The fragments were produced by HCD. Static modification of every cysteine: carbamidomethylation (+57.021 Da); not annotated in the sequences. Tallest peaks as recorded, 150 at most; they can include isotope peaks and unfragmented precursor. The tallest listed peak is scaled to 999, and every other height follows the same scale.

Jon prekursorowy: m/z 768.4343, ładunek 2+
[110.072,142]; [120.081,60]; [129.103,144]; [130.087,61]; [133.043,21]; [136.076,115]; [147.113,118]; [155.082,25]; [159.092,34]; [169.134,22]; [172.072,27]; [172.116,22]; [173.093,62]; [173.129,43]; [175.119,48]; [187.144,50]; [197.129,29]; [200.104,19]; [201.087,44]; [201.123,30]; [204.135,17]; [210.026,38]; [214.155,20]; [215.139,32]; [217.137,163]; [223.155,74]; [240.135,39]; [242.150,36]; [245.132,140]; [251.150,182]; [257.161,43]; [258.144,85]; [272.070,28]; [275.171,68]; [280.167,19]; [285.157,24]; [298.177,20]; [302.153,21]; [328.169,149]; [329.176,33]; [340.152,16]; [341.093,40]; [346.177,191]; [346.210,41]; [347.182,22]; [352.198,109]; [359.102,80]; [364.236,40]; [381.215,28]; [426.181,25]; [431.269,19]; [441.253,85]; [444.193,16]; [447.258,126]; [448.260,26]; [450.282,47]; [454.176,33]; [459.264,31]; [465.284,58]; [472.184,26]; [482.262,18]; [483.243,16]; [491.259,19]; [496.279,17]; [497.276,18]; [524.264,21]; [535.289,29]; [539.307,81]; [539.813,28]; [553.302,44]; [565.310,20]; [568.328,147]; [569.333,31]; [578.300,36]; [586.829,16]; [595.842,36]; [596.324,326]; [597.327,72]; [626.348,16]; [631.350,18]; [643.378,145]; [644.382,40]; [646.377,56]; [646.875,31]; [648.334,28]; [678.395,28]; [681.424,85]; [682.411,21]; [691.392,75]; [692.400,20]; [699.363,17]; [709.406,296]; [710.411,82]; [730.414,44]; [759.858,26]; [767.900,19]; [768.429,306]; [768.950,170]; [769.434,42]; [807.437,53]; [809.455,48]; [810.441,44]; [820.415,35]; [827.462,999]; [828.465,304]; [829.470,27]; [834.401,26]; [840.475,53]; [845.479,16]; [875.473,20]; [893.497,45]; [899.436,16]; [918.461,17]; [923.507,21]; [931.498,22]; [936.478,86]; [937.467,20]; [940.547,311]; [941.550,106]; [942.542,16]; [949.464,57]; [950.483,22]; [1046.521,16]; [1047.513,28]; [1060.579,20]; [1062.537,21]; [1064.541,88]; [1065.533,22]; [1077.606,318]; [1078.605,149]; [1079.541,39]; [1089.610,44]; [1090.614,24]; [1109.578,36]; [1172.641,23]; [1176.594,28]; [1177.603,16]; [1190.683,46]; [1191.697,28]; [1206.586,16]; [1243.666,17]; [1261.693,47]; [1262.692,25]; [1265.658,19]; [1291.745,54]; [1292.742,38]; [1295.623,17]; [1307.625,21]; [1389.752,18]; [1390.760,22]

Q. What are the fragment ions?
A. 827.462 y8+, 596.324 b5+, 1077.606 y10+, 940.547 y9+, 828.465 y8+ isotope, 709.406 b6+, 346.177 b3+, 251.150 internal IH, 217.137 a2+, 328.169 b3-H2O+, 1078.605 y10+ isotope, 568.328 a5+, 643.378 y6+, 129.103 y1-H2O+, 110.072 Imm-H, 245.132 b2+, 447.258 y4+, 147.113 y1+, 352.198 internal TIH, 941.550 y9+ isotope, 441.253 b4-H2O+, 258.144 y2-NH3+, 710.411 b6+ isotope, 539.307 y10++, 691.392 b6-H2O+, 223.155 internal IH-CO, 597.327 b5+ isotope, 275.171 y2+, 173.093 internal TA, 130.087 y1-NH3+, 465.284 internal ITIH, 646.377 y12++, 1291.745 y12+, 187.144 internal IT-CO, 809.455 y8-H2O+, 1261.693 b12+, 893.497 b8+, 730.414 y7+, 553.302 internal PSPVTA, 810.441 y8-NH3+, 1089.610 b10+, 257.161 y2-H2O+, 173.129 internal VT-CO, 346.210 y3+, 364.236 internal IHL, 644.382 y6+ isotope, 1292.742 y12+ isotope, 595.842 b11++, 329.176 y3-NH3+, 215.139 internal IT, 459.264 b4+, 569.333 a5+ isotope, 646.875 y12++ isotope, 201.123 internal VT, 197.129 internal PV, 539.813 y10++ isotope, 381.215 internal PSPV, 829.470 y8+ 2nd isotope, 448.260 y4+ isotope, 155.082 internal TA-H2O, 1262.692 b12+ isotope, 1090.614 b10+ isotope, 1172.641 b11-H2O+, 1390.760 b13+ isotope, 169.134 internal PV-CO, 347.182 b3+ isotope, 1060.579 y10-NH3+, 692.400 b6-H2O+ isotope, 875.473 b8-H2O+, 298.177 internal LPS, 431.269 a4+, 280.167 internal LPS-H2O, 200.104 internal AQ, 631.350 b12++, 1389.752 b13+, 497.276 internal PVTAQ, 482.262 internal PSPVT, 586.829 b11-H2O++, 626.348 y6-NH3+

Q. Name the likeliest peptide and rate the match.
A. MITIHLPSPVTAQK 99%